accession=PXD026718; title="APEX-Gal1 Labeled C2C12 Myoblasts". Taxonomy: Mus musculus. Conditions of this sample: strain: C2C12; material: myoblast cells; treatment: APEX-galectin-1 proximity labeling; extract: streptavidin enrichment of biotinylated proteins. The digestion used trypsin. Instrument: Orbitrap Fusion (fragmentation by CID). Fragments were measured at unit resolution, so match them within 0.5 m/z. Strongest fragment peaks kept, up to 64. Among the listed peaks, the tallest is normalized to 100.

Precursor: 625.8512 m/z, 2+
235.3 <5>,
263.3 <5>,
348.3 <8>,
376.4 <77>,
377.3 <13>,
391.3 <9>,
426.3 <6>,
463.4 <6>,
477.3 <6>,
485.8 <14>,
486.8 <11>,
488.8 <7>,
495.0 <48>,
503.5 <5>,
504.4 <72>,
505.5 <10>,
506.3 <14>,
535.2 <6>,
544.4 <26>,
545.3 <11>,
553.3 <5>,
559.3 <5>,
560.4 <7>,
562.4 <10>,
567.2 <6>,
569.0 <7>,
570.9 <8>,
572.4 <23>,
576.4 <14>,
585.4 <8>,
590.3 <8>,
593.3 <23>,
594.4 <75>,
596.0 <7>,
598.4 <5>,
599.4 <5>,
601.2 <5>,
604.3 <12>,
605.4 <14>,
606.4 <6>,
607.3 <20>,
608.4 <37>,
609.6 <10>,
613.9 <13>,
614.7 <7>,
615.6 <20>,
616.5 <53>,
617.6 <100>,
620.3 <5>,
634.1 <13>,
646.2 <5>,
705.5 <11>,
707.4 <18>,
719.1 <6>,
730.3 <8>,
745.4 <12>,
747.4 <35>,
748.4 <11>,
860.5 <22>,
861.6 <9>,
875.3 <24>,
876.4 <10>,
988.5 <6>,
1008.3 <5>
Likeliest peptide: VYQDQLQK[TMT6plex] (confident)
PTMs: a TMT 6/10/11-plex tag on K8
Elemental formula: C53[13C]4H92N13[15N]O17
Bonds covered: 6 of 7
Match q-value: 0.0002
Source protein: Torsin-1B (Tor1b, Q9ER41)
Species: Mus musculus
Observed mass: 1249.688 Da
Interpreted peaks:
235.3 <5> [a2],
263.3 <5> [b2],
348.3 <8> [unassigned],
376.4 <77> [y1],
377.3 <13> [y1 13C],
391.3 <9> [b3],
426.3 <6> [unassigned],
463.4 <6> [unassigned],
477.3 <6> [unassigned],
485.8 <14> [unassigned],
486.8 <11> [unassigned],
488.8 <7> [unassigned],
495.0 <48> [y6²⁺],
503.5 <5> [unassigned],
504.4 <72> [y2],
505.5 <10> [y2 13C],
506.3 <14> [b4],
535.2 <6> [unassigned],
544.4 <26> [unassigned],
545.3 <11> [unassigned],
553.3 <5> [unassigned],
559.3 <5> [unassigned],
560.4 <7> [unassigned],
562.4 <10> [unassigned],
567.2 <6> [unassigned],
569.0 <7> [unassigned],
570.9 <8> [unassigned],
572.4 <23> [unassigned],
576.4 <14> [y7²⁺],
585.4 <8> [unassigned],
590.3 <8> [unassigned],
593.3 <23> [unassigned],
594.4 <75> [unassigned],
596.0 <7> [unassigned],
598.4 <5> [unassigned],
599.4 <5> [unassigned],
601.2 <5> [unassigned],
604.3 <12> [unassigned],
605.4 <14> [unassigned],
606.4 <6> [unassigned],
607.3 <20> [unassigned],
608.4 <37> [unassigned],
609.6 <10> [unassigned],
613.9 <13> [unassigned],
614.7 <7> [unassigned],
615.6 <20> [unassigned],
616.5 <53> [prec-H2O²⁺],
617.6 <100> [unassigned],
620.3 <5> [unassigned],
634.1 <13> [unassigned],
646.2 <5> [unassigned],
705.5 <11> [unassigned],
707.4 <18> [unassigned],
719.1 <6> [unassigned],
730.3 <8> [b6-NH3],
745.4 <12> [y4],
747.4 <35> [b6],
748.4 <11> [b6 13C],
860.5 <22> [y5],
861.6 <9> [y5 13C],
875.3 <24> [b7],
876.4 <10> [b7 13C],
988.5 <6> [y6],
1008.3 <5> [unassigned]